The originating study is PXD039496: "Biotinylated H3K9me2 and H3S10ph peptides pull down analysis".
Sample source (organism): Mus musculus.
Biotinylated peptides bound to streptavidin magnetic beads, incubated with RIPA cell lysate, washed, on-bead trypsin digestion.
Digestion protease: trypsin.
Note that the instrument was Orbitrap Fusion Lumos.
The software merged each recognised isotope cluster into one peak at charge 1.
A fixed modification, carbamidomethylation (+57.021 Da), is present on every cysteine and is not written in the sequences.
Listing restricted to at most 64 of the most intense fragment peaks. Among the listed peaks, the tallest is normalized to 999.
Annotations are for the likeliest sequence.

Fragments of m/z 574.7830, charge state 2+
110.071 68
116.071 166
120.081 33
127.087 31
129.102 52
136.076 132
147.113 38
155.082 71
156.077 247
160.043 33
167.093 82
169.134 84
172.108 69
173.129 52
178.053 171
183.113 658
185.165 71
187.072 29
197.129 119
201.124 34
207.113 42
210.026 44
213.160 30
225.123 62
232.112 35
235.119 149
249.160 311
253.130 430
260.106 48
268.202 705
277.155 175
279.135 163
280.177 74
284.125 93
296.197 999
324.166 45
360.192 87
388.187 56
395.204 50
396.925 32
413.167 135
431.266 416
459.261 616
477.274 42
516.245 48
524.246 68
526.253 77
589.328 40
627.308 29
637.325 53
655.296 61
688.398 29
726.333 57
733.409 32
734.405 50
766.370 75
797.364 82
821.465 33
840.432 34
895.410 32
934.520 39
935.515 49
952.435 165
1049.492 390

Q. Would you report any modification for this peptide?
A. None.

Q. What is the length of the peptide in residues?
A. 11 amino acid residues.

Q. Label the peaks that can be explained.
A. 156.08 [y1 +H], 253.13 [y2 +P], 324.17 [y3 +A], 395.20 [y4 +A], 524.25 [y5 +E], 637.33 [y6 +I], 766.37 [y7 +E], 895.41 [y8 +E], 952.44 [y9 +G], 1049.49 [y10 +P], 197.13 [b2 +VP], 235.12 [y2-H2O], 516.25 [y10-H2O++], 169.13 [a2], 284.13 [internal-PGE], 413.17 [internal-PGEE], 526.25 [internal-PGEEI], 655.30 [internal-PGEEIE], 110.07 [imm. H]

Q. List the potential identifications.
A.
* VPGEEIEAAPH [99%]

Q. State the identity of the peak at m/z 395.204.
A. m/z 395.204 is assigned as y4, that is, the last 4 residues (AAPH), charge 1+.